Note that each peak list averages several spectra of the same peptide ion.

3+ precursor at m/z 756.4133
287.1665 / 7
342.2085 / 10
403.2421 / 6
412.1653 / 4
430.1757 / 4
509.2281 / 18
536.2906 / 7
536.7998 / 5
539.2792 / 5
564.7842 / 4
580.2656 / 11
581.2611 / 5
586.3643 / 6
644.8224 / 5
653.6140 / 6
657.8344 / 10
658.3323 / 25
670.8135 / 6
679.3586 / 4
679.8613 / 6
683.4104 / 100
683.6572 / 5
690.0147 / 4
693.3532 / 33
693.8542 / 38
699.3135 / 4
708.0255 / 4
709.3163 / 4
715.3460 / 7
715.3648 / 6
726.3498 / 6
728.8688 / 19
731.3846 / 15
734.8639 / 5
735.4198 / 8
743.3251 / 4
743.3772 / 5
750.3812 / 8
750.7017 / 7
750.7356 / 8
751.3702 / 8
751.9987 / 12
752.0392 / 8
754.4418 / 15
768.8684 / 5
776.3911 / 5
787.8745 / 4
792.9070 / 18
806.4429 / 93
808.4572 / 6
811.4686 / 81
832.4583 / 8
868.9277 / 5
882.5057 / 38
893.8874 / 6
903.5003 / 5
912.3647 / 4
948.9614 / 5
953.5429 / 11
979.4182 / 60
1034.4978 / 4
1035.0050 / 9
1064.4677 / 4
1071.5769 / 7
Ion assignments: 342.2085 (y6++), 509.2281 (internal-PPAAGD), 536.2906 (b11++), 536.7998 (b11++ isotope), 586.3643 (y5+), 657.8344 (b14++), 683.4104 (y6+), 693.3532 (b15++), 693.8542 (b15++ isotope), 728.8688 (b16++), 731.3846 (y16++), 750.7356 (p-NH3+++), 754.4418 (y7+), 792.9070 (b18++), 806.4429 (b8+), 811.4686 (y8+), 882.5057 (y9+), 903.5003 (b9+), 953.5429 (y10+), 1071.5769 (b11+)
Peptide call: SVLAVHAQPPAAGDAAGAPAIQVR, 0.90
Modifications: none; Cleavages seen: 9 of 23; Order not fixed by the main ion series: S1-Q8, P10-A11, A12-D14, A20-R24

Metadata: The analysed material came from Zea mays. MS2 fragmentation method: CID.